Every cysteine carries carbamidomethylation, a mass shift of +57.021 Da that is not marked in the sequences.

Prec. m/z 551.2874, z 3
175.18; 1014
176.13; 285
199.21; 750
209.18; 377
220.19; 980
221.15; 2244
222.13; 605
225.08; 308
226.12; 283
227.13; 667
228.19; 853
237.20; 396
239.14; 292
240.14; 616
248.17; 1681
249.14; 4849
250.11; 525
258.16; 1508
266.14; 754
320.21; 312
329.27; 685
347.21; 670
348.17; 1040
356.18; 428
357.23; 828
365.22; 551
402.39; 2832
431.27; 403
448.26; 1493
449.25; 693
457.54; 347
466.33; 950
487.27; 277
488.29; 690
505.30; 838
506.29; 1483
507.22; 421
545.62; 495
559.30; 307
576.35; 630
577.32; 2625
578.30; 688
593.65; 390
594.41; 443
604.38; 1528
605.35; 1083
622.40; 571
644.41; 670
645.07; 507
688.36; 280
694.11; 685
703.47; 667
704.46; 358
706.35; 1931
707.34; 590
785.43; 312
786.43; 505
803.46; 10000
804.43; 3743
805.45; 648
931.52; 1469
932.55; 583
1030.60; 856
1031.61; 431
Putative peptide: QHVTGVVKPEESGER, 99%
Theoretical neutral mass: 1650.8325 Da
Precursor mass error: +4.7 ppm
Share of listed intensity explained: 70%
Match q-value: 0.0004
Order taken from the database: Q1-H2, T4-V6, S12-E14
Peak annotations: 175.18 [y1], 248.17 [b2-H2O], 249.14 [b2-NH3], 266.14 [b2], 347.21 [b3-H2O], 348.17 [b3-NH3], 365.22 [b3], 402.39 [y7++], 448.26 [y4], 466.33 [b4 or y8++], 505.30 [b5-H2O], 506.29 [b5-NH3], 507.22 [b5-NH3 13C], 559.30 [y5-H2O], 577.32 [y5], 578.30 [y5 13C], 604.38 [b6-H2O], 622.40 [b6], 644.41 [y12++], 688.36 [y6-H2O], 694.11 [y13++], 703.47 [b7-H2O], 706.35 [y6], 707.34 [y6 13C], 785.43 [y7-H2O], 786.43 [y7-NH3], 803.46 [y7], 804.43 [y7 13C], 931.52 [y8], 932.55 [y8 13C], 1030.60 [y9], 1031.61 [y9 13C]

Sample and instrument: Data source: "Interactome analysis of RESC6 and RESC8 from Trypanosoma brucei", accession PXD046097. Sample source (organism): Trypanosoma brucei. Conditions of this sample: strain: procyclic form 29-13; material: mitochondrial extract; extract: streptavidin pulldown of biotinylated proteins; genotype: RESC8-TurboID, RESC14 RNAi. Enzyme used for proteolysis: trypsin. Data were collected with HCD fragmentation on Orbitrap Fusion Lumos. Fragments were measured at unit resolution, so match them within 0.5 m/z.